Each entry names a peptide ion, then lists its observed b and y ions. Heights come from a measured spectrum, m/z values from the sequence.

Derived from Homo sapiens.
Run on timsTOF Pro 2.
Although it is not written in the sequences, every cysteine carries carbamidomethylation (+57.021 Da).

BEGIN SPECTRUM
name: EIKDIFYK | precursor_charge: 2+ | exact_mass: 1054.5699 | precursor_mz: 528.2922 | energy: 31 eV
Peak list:
- mass:310.18 | height:66.7 | label:y2
- mass:457.24 | height:28.2 | label:y3
- mass:486.26 | height:16.7 | label:b4
- mass:570.33 | height:56.4 | label:y4
- mass:599.34 | height:100.0 | label:b5
- mass:685.36 | height:30.8 | label:y5
- mass:813.45 | height:60.3 | label:y6
- mass:909.47 | height:32.1 | label:b7
END SPECTRUM

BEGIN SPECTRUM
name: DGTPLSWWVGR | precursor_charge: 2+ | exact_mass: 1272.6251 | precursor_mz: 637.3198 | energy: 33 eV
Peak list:
- mass:331.21 | height:100.0 | label:y3
- mass:517.29 | height:21.1 | label:y4
- mass:703.37 | height:96.5 | label:y5
- mass:790.40 | height:45.6 | label:y6
- mass:903.48 | height:64.9 | label:y7
- mass:1000.54 | height:17.5 | label:y8
END SPECTRUM

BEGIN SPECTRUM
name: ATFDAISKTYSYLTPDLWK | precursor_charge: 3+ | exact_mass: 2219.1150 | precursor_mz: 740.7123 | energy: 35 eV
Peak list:
- mass:329.68 | height:14.4 | label:y5++
- mass:333.19 | height:24.1 | label:y2
- mass:380.21 | height:11.8 | label:y6++
- mass:435.19 | height:25.7 | label:b4
- mass:446.28 | height:10.7 | label:y3
- mass:506.22 | height:13.4 | label:b5
- mass:518.28 | height:35.8 | label:y8++
- mass:561.30 | height:10.7 | label:y4
- mass:619.31 | height:24.1 | label:b6
- mass:658.36 | height:100.0 | label:y5
- mass:674.82 | height:14.4 | label:b12++
- mass:706.34 | height:42.2 | label:b7
- mass:757.90 | height:21.9 | label:y12++
- mass:759.40 | height:26.7 | label:y6
- mass:781.89 | height:18.7 | label:b14++
- mass:801.41 | height:26.7 | label:y13++
- mass:834.44 | height:15.0 | label:b8
- mass:857.96 | height:10.7 | label:y14++
- mass:872.49 | height:29.4 | label:y7
- mass:893.47 | height:6.4 | label:y15++
- mass:935.48 | height:11.2 | label:b9
- mass:950.99 | height:30.0 | label:y16++
- mass:1024.52 | height:12.8 | label:y17++
- mass:1035.55 | height:13.4 | label:y8
- mass:1037.51 | height:14.4 | label:b18++
- mass:1098.55 | height:22.5 | label:b10
- mass:1122.58 | height:18.7 | label:y9
- mass:1185.58 | height:5.3 | label:b11
- mass:1285.65 | height:11.2 | label:y10
- mass:1348.64 | height:20.8 | label:b12
- mass:1386.69 | height:6.4 | label:y11
- mass:1601.82 | height:5.9 | label:y13
END SPECTRUM

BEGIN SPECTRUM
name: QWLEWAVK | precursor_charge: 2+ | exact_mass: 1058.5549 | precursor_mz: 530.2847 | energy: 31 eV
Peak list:
- mass:246.18 | height:100.0 | label:y2
- mass:317.22 | height:67.2 | label:y3
- mass:503.30 | height:45.9 | label:y4
- mass:632.34 | height:39.4 | label:y5
- mass:745.42 | height:67.2 | label:y6
END SPECTRUM

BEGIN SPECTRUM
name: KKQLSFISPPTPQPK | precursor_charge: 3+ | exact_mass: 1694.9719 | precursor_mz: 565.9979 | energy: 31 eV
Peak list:
- mass:244.17 | height:19.0 | label:y2
- mass:257.20 | height:24.8 | label:b2
- mass:382.72 | height:69.4 | label:y7++
- mass:426.23 | height:47.9 | label:y8++
- mass:466.78 | height:38.0 | label:b8++
- mass:469.28 | height:59.5 | label:y4
- mass:498.34 | height:26.4 | label:b4
- mass:515.31 | height:42.1 | label:b9++
- mass:570.32 | height:32.2 | label:y5
- mass:585.37 | height:26.4 | label:b5
- mass:614.36 | height:52.1 | label:b11++
- mass:667.38 | height:44.6 | label:y6
- mass:732.44 | height:8.3 | label:b6
- mass:764.43 | height:100.0 | label:y7
- mass:845.52 | height:8.3 | label:b7
- mass:851.46 | height:33.1 | label:y8
- mass:932.56 | height:63.6 | label:b8
- mass:1111.61 | height:8.3 | label:y10
END SPECTRUM